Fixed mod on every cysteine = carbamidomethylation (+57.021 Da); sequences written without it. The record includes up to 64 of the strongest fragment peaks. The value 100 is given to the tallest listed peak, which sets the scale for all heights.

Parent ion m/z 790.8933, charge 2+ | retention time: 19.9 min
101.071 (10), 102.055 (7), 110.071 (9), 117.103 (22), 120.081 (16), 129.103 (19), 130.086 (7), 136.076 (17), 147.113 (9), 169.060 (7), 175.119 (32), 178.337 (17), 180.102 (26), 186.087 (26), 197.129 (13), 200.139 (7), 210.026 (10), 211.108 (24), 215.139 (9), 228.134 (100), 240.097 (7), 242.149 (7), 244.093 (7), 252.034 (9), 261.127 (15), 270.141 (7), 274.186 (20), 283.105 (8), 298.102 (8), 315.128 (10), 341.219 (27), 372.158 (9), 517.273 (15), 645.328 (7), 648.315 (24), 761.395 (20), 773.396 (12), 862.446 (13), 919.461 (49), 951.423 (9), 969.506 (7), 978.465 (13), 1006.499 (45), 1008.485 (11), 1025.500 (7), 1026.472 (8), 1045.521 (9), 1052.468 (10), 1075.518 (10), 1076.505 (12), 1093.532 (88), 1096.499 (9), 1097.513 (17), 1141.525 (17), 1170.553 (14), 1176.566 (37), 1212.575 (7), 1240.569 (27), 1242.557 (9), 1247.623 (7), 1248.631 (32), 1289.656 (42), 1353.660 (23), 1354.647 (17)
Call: VQLM(+15.99)SSGTIMNEVR - high, 99%
Mods: oxidation on M4
Theoretical neutral mass: 1579.7698 Da
Bond coverage: 11 of 13
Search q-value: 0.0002
Interpreted peaks: y1 (175.119), y2 (274.186), y4 (517.273), y5 (648.315), y6 (761.395), y7 (862.446), y8 (919.461), y9 (1006.499), y10 (1093.532), y11 (1240.569), y12 (1353.660), b2 (228.134), b3 (341.219), y10-H2O (1075.518), y10-NH3 (1076.505), y11-CH4SO (1176.566), y12-CH4SO (1289.656), b2-NH3 (211.108), a2 (200.139), TI-H2O internal (197.129), TI internal (215.139), QL internal (242.149), NE internal (244.093), LM(+15.99) internal (261.127), Q immonium (101.071), E immonium (102.055)

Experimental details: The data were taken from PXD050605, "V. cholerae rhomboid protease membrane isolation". The biological material was derived from Vibrio cholerae O1 biovar El Tor str. N16961. Experimental condition: strain: N16961; material: membrane fraction; fraction: gel band 10. Digestion protease: trypsin. The spectra were recorded on Orbitrap Fusion Lumos.